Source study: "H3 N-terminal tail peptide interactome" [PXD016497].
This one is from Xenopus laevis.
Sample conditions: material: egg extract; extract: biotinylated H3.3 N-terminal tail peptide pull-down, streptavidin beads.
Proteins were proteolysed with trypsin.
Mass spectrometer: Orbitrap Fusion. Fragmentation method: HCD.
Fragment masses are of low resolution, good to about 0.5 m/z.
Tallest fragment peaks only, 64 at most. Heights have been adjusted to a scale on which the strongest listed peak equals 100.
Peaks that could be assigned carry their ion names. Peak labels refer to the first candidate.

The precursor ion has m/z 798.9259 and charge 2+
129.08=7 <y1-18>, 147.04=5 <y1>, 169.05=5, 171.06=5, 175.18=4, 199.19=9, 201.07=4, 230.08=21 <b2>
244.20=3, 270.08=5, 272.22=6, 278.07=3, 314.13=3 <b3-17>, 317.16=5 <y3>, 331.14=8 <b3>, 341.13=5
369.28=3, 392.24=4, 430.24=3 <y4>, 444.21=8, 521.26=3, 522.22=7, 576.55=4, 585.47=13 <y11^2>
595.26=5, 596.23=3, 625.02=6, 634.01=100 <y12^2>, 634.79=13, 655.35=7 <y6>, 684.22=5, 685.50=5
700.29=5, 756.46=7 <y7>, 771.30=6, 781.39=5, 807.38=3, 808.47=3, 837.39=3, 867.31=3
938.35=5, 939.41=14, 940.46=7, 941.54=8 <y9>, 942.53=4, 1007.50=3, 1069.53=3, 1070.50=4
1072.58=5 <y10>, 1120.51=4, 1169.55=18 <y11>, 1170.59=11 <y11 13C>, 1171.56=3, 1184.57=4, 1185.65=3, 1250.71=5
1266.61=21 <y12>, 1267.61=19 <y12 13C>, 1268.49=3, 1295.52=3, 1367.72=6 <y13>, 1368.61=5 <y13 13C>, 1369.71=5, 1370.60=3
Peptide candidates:
1. TQTPPMGQTPQLGLK, almost certain
Molecular formula: C69H117N19O22S; Precursor error: +2.0 ppm; Bond coverage: 10 of 14; Precursor neutral mass: 1595.837 Da